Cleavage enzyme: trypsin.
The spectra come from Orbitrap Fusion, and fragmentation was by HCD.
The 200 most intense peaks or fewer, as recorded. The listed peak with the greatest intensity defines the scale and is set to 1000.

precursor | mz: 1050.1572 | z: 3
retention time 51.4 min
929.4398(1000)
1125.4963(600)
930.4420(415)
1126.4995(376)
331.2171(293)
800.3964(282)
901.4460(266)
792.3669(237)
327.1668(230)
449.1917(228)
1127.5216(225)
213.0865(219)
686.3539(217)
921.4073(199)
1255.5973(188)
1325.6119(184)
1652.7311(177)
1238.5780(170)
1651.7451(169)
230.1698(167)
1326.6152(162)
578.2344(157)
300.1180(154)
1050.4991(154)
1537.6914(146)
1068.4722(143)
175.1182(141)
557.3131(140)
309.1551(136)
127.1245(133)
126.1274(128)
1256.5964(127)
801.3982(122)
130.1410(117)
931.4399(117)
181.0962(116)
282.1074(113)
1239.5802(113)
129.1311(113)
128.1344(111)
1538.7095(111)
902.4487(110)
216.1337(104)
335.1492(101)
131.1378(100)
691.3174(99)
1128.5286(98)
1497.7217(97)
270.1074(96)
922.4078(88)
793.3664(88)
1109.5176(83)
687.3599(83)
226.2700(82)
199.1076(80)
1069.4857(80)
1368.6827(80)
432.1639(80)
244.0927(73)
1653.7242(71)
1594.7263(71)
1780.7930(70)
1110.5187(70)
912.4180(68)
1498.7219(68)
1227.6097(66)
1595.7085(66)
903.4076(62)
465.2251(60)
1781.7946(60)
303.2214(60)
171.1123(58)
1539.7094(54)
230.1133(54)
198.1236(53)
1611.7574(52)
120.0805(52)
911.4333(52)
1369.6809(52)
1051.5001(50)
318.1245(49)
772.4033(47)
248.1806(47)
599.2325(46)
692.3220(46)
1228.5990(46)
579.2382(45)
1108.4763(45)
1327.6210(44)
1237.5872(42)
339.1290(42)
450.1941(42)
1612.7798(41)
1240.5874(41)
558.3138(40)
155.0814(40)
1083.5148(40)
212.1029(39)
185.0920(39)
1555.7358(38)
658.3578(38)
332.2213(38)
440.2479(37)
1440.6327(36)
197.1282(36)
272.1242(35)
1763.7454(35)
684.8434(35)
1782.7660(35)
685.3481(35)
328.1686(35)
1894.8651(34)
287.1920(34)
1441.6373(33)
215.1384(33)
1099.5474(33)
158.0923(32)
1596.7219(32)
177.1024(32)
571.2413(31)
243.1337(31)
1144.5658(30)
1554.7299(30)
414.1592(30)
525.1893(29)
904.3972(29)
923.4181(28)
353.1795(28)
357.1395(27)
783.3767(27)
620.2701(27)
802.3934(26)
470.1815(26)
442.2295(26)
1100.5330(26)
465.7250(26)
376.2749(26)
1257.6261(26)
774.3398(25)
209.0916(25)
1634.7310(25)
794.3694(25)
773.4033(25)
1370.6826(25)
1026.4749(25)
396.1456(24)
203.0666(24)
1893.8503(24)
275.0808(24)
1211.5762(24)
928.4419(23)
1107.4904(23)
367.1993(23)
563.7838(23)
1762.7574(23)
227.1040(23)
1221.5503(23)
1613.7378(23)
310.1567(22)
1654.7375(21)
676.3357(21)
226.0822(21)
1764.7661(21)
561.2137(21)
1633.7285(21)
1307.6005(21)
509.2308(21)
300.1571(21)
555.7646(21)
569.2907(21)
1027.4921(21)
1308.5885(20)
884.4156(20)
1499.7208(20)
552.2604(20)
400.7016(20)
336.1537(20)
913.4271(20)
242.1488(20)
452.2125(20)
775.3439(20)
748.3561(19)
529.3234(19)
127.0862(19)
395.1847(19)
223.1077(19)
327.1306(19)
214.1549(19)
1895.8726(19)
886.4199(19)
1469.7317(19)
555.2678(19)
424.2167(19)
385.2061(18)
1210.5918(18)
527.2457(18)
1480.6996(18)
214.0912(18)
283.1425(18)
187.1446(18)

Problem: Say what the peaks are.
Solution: 175.12 [y1] | 335.15 [y2] | 449.19 [y3] | 578.23 [y4] | 691.32 [y5] | 792.37 [y6] | 921.41 [y7] | 1068.47 [y8] | 1125.50 [y9] | 1238.58 [y10] | 1325.61 [y11] | 1440.63 [y12] | 1537.69 [y13] | 1594.73 [y14] | 1651.75 [y15] | 1893.85 [y17] | 331.22 [b1] | 557.31 [b3] | 686.35 [b4] | 800.40 [b5] | 929.44 [b6] | 1255.60 [b9] | 1368.68 [b10] | 1497.72 [b11] | 1554.73 [b12] | 1611.76 [b13] | 158.09 [y1-NH3] | 318.12 [y2-NH3] | 432.16 [y3-NH3] | 1107.49 [y9-H2O] | 1108.48 [y9-NH3] | 1221.55 [y10-NH3] | 1307.60 [y11-H2O] | 1633.73 [y15-H2O] | 1762.76 [y16-H2O] | 1763.75 [y16-NH3] | 783.38 [b5-NH3] | 911.43 [b6-H2O] | 912.42 [b6-NH3] | 1109.52 [b8-H2O] | 1237.59 [b9-H2O] | 1480.70 [b11-NH3] | 303.22 [a1] | 658.36 [a4] | 772.40 [a5] | 901.45 [a6] | 1227.61 [a9] | 1469.73 [a11] | 127.09 [int GP-CO] | 155.08 [int GP] | 171.11 [int LG] | 181.10 [int PT-H2O] | 185.09 [int PD-CO] | 187.14 [int TL-CO] | 197.13 [int TL-H2O] | 199.11 [int PT] | 203.07 [int DS] | 209.09 [int PE-H2O] | 212.10 [int GGP] | 213.09 [int PD] | 214.15 [int QL-CO] | 215.14 [int TL] | 226.08 [int EN-H2O] | 227.10 [int PE] | 230.11 [int TQ] | 242.15 [int QL] | 243.13 [int LE] | 244.09 [int EN] | 270.11 [int GPD] | 275.08 [int NC[Carbamidomethyl]] | 282.11 [int PDS-H2O] | 300.12 [int PDS] | 300.16 [int LEG] | 309.16 [int PTQ-H2O] | 327.13 [int GGPD] | 327.17 [int PTQ] | 357.14 [int GPDS] | 440.25 [int PTQL] | 569.29 [int PTQLE] | 599.23 [int PEENE] | 120.08 [F immonium] | 230.17 [whole tag] | 126.13 [reporter] | 127.12 [reporter] | 128.13 [reporter] | 129.13 [reporter] | 130.14 [reporter] | 131.14 [reporter] | 214.09 [int PD isotope] | 310.16 [int PTQ-H2O isotope] | 328.17 [int PTQ isotope] | 332.22 [b1 isotope] | 336.15 [y2 isotope] | 450.19 [y3 isotope] | 558.31 [b3 isotope] | 579.24 [y4 isotope] | 687.36 [b4 isotope] | 692.32 [y5 isotope] | 773.40 [a5 isotope] | 793.37 [y6 isotope] | 794.37 [y6 2nd isotope] | 801.40 [b5 isotope] | 902.45 [a6 isotope] | 913.43 [b6-NH3 isotope] | 922.41 [y7 isotope] | 923.42 [y7 2nd isotope] | 930.44 [b6 isotope] | 931.44 [b6 2nd isotope] | 1110.52 [b8-H2O isotope] | 1126.50 [y9 isotope] | 1239.58 [y10 isotope] | 1240.59 [y10 2nd isotope] | 1256.60 [b9 isotope] | 1326.62 [y11 isotope] | 1327.62 [y11 2nd isotope] | 1369.68 [b10 isotope] | 1370.68 [b10 2nd isotope] | 1441.64 [y12 isotope] | 1498.72 [b11 isotope] | 1499.72 [b11 2nd isotope] | 1555.74 [b12 isotope] | 1634.73 [y15-H2O isotope] | 1894.87 [y17 isotope] | 1895.87 [y17 2nd isotope]

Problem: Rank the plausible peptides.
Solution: [TMT6plex]-TPEENEPTQLEGGPDSLGFETLENC[Carbamidomethyl]R
Chance of being right: 0.99
Other candidates: n/a

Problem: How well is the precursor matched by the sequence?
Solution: The theoretical value, m/z 1050.1575, yields a relative error of -0.2 ppm.